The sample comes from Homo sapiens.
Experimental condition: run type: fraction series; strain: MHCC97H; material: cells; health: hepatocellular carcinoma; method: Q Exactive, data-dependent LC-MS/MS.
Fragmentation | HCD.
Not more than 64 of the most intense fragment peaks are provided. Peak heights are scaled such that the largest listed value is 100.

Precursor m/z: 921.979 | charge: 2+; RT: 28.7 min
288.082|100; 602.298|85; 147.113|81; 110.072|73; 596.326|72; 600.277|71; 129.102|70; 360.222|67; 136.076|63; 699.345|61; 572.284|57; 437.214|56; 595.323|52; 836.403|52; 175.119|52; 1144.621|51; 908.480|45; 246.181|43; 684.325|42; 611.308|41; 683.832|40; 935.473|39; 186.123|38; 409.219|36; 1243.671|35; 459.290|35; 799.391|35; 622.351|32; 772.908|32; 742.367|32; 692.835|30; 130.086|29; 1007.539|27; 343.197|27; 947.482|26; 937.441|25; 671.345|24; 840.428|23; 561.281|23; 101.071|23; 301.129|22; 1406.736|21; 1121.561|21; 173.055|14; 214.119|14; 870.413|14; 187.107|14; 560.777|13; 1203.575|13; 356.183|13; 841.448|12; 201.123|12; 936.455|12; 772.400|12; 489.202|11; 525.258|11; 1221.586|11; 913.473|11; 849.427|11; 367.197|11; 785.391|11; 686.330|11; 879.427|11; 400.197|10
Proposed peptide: IGEHYVHVNATYVNVK - 99%
Modifications: none; Calculated mass: 1841.9424 Da; Backbone bonds with an ion: 13 of 15; From protein: Hepatocyte growth factor receptor (MET, P08581); Position in protein: 1345-1360; Measured neutral mass: 1841.943 Da; Residues the ladder does not order: I1-E3
Assignments: imm. H (110.072), y1-H2O+ (129.102), y1-NH3+ (130.086), imm. Y (136.076), y1+ (147.113), internal VN-CO (186.123), internal VN (214.119), y2+ (246.181), internal HY (301.129), y3-NH3+ (343.197), y3+ (360.222), internal HYV (400.197), a4+ (409.219), b4+ (437.214), y4+ (459.290), b9++ (525.258), b10++ (560.777), a5+ (572.284), b5+ (600.277), b11-H2O++ (602.298), b11++ (611.308), y5+ (622.351), a6+ (671.345), b12-H2O++ (683.832), b12-NH3++ (684.325), b12++ (692.835), b6+ (699.345), b13++ (742.367), y13++ (772.400), b14++ (799.391), b7+ (836.403), y8+ (908.480), parent-NH3++ (913.473), b8+ (935.473), y9+ (1007.539), y10+ (1144.621), b11-H2O+ (1203.575), b11+ (1221.586), y11+ (1243.671), y12+ (1406.736)